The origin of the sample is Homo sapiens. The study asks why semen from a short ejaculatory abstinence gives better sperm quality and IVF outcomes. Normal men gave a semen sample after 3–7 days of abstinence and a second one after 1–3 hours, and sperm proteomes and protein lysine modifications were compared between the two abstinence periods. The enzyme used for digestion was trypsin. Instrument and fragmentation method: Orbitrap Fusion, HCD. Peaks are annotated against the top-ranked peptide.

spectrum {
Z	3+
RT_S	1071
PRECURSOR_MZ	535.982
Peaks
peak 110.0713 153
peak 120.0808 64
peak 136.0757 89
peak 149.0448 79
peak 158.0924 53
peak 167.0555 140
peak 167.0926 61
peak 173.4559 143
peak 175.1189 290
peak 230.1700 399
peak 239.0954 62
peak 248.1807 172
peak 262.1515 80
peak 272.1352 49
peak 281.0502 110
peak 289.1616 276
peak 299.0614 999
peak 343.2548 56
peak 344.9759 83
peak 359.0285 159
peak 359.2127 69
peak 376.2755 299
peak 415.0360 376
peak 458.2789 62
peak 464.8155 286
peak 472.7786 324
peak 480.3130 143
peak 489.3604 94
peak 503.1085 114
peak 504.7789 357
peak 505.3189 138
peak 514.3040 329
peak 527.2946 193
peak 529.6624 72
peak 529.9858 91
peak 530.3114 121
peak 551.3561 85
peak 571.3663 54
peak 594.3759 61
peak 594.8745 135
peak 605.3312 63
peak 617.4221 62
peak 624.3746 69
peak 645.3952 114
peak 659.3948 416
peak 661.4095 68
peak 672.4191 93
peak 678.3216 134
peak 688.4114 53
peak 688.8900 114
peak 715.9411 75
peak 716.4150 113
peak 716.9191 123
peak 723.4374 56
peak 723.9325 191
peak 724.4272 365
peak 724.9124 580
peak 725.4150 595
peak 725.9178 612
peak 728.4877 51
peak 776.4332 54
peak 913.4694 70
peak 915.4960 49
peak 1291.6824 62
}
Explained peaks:
175.1189,y1
289.1616,y2
678.3216,y5
624.3746,y8(2+)
359.2127,b1
458.2789,b2
571.3663,b3
464.8155,b4(2+)
594.8745,b6(2+)
659.3948,b7(2+)
716.4150,b8(2+)
158.0924,y1-NH3
272.1352,y2-NH3
529.9858,p-H2O(3+)
530.3114,p-NH3(3+)
136.0757,imm(Y)
230.1700,intact tag
716.9191,b8(2+) 13C
Putative peptide: [TMT6plex]-EVLK[TMT6plex]PYENR (very strong, 99%)
Modified residues: a TMT 6/10/11-plex tag on the N-terminus and a TMT 6/10/11-plex tag on K4
Elemental formula: C67[13C]8H122N16[15N]2O20
Calculated mass: 1604.9292 Da
Intensity explained: 25%
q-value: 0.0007
Stretches of unproven order: P5-Y6